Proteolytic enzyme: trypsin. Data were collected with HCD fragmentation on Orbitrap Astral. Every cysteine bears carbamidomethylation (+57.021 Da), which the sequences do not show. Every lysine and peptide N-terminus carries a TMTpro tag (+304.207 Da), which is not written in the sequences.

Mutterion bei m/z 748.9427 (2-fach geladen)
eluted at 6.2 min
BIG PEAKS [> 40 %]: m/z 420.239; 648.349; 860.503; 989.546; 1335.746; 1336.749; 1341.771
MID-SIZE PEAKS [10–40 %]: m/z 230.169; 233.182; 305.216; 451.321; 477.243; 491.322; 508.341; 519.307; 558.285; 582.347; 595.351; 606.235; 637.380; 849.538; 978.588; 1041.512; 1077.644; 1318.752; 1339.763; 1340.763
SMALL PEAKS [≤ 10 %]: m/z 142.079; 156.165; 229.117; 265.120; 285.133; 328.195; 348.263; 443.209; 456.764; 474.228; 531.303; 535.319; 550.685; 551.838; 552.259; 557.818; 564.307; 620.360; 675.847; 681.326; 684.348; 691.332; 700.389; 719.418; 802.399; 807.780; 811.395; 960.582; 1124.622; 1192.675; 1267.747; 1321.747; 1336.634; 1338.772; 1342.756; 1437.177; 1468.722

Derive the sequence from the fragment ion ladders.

With a charge of 2+, the precursor at m/z 748.9427 amounts to 1495.871 Da as a neutral molecule.

y fragments, read from the C-terminus, starting with one water and one proton (19.018):
y1 451.321: +432.303 = K(+304.21)
y2 508.341: +57.020 = G
y3 637.380: +129.039 = E
y5 849.538: +212.158 = a gap consistent with L/I + V
y6 978.588: +129.050 = E
y7 1077.644: +99.056 = V
MH+ minus the last y ion: 419.23 = D with the terminal +304.21

Here is the b series, read from the N-terminus and starting from a proton (1.007):
b1 420.239: +419.232 = D with the terminal +304.21
b2 519.307: +99.068 = V
b3 648.349: +129.042 = E
b5 860.503: +212.154 = a gap consistent with L/I + V
b6 989.546: +129.043 = E
Interval from the last b ion to the full peptide (MH+ less H2O): 489.32 = a gap consistent with G + K(+304.21)

Reading, N- to C-terminus: DVE<212.154>EGK (unresolved stretches are given as masses).

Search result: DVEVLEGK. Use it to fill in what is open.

VL accounts for the 212.154 gap (calc. 212.152).
The peptide's calculated mass is 1495.874 Da.

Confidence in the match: 0.98
Fragment annotation:
m/z 648.349: b3
m/z 420.239: b1
m/z 860.503: b5
m/z 989.546: b6
m/z 637.380: y3
m/z 519.307: b2
m/z 508.341: y2
m/z 305.216: whole tag
m/z 451.321: y1
m/z 978.588: y6
m/z 849.538: y5
m/z 1077.644: y7
m/z 491.322: a2
m/z 620.360: a3
m/z 229.117: VE internal
m/z 960.582: y6-H2O